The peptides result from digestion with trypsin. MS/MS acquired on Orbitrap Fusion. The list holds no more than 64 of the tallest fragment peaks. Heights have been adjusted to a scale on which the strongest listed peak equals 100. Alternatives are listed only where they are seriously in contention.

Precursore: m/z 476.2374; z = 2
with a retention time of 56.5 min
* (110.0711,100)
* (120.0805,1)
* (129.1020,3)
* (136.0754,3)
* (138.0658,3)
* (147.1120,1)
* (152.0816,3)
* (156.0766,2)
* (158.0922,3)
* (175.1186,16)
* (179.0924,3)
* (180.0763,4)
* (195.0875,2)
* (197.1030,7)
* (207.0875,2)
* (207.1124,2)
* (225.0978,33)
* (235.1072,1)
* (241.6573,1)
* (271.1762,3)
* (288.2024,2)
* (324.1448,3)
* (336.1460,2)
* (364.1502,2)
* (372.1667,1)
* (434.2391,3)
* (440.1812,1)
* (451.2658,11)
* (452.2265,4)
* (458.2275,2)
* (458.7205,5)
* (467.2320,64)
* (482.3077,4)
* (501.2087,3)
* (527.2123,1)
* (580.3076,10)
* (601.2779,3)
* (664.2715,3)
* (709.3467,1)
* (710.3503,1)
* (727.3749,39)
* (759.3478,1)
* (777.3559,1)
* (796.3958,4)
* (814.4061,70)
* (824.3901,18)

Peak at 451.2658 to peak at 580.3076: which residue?
The spacing of 129.0418 matches glutamate (E), whose residue mass is 129.0426.

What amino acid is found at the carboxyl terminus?
Residue: arginine (R).

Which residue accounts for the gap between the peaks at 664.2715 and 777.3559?
Here the gap is 113.0844, a match for leucine or isoleucine (L/I) with its residue mass of 113.0841.

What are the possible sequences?
HSFEYLR, 99%

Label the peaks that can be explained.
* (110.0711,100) immonium H
* (120.0805,1) immonium F
* (129.1020,3) ?
* (136.0754,3) immonium Y
* (138.0658,3) ?
* (147.1120,1) ?
* (152.0816,3) ?
* (156.0766,2) ?
* (158.0922,3) y1-NH3
* (175.1186,16) y1
* (179.0924,3) ?
* (180.0763,4) ?
* (195.0875,2) ?
* (197.1030,7) a2
* (207.0875,2) b2-H2O
* (207.1124,2) internal SF-CO
* (225.0978,33) b2
* (235.1072,1) internal SF
* (241.6573,1) ?
* (271.1762,3) y2-NH3
* (288.2024,2) y2
* (324.1448,3) ?
* (336.1460,2) ?
* (364.1502,2) internal SFE
* (372.1667,1) b3
* (434.2391,3) y3-NH3
* (440.1812,1) internal FEY
* (451.2658,11) y3
* (452.2265,4) ?
* (458.2275,2) ?
* (458.7205,5) ?
* (467.2320,64) p-H2O^2+
* (482.3077,4) ?
* (501.2087,3) b4
* (527.2123,1) internal SFEY
* (580.3076,10) y4
* (601.2779,3) ?
* (664.2715,3) b5
* (709.3467,1) ?
* (710.3503,1) y5-NH3
* (727.3749,39) y5
* (759.3478,1) b6-H2O
* (777.3559,1) b6
* (796.3958,4) y6-H2O
* (814.4061,70) y6
* (824.3901,18) ?

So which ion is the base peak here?
The peak at m/z 110.0711 belongs to immonium H, i.e. the immonium ion of histidine.

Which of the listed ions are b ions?
b2, b3, b4, b5 and b6.